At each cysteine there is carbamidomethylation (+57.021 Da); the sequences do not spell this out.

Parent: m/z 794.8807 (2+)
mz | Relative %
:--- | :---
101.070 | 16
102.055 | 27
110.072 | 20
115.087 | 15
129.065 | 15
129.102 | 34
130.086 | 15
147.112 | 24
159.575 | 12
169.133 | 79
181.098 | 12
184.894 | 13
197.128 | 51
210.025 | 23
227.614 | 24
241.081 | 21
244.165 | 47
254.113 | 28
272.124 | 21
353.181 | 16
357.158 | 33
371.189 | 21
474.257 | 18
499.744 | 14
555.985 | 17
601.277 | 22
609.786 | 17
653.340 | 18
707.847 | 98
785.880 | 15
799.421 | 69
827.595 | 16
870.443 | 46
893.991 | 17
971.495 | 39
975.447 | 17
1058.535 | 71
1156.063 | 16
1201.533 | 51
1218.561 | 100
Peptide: SSPVCSTAPVETEPK (confidence 99%)
Modified residues: only the fixed ones
Elemental formula: C66H109N17O26S
Error: +1.1 ppm
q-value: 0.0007
Protein match: Autophagy-related protein 2 homolog B (ATG2B, Q96BY7)
Residues: 239-253
Observed mass: 1587.747 Da
Peak annotations:
- 102.055: immonium E
- 129.102: y1-H2O
- 130.086: y1-NH3
- 147.112: y1
- 169.133: int PV-CO
- 197.128: int PV
- 244.165: y2
- 254.113: b3-H2O
- 272.124: b3
- 353.181: b4-H2O
- 357.158: int PVC
- 371.189: b4
- 474.257: y4
- 601.277: y11-NH3 2+
- 609.786: y11 2+
- 707.847: y13 2+
- 785.880: precursor-H2O 2+
- 799.421: y7
- 870.443: y8
- 971.495: y9
- 1058.535: y10
- 1201.533: y11-NH3
- 1218.561: y11

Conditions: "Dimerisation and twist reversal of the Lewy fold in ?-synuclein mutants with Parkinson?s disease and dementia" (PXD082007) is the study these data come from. Organism(s): Homo sapiens. Enzyme: trypsin. Fragmentation type: HCD.